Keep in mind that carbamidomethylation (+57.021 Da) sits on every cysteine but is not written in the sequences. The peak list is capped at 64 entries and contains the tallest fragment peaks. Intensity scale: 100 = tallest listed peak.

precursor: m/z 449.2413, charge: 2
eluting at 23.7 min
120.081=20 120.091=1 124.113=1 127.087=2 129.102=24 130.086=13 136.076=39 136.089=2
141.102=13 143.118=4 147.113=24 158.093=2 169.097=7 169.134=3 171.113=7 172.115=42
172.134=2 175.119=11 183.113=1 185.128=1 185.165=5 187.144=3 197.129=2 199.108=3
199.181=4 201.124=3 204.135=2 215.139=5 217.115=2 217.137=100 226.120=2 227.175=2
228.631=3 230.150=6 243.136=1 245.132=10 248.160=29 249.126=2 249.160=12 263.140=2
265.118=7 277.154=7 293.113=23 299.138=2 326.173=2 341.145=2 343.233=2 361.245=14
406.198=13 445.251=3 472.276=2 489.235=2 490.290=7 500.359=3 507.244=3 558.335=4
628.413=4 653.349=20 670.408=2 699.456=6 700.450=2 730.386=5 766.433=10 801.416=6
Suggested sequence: MLYEITK
Certainty: secure
Also possible: none found
Monoisotopic mass: 896.4677 Da
Mass error: +0.3 ppm
Intensity explained: 66%
Order not shown by the fragments: none
Identified fragments:
217.137  a(2)
136.076  imm Y
248.160  y(2)
147.113  y(1)
129.102  y(1)-H2O
293.113  int. YE
653.349  y(5)
361.245  y(3)
130.086  y(1)-NH3
406.198  int. LYE
249.160  int. LY-CO
245.132  b(2)
766.433  y(6)
277.154  int. LY
490.290  y(4)
265.118  int. YE-CO
230.150  y(2)-H2O
215.139  int. IT
187.144  int. IT-CO
507.244  int. YEIT
197.129  int. IT-H2O
343.233  y(3)-H2O
472.276  y(4)-H2O
243.136  int. EI

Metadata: The enzyme used for digestion was trypsin. Precursors were fragmented using HCD; instrument: Q Exactive HF.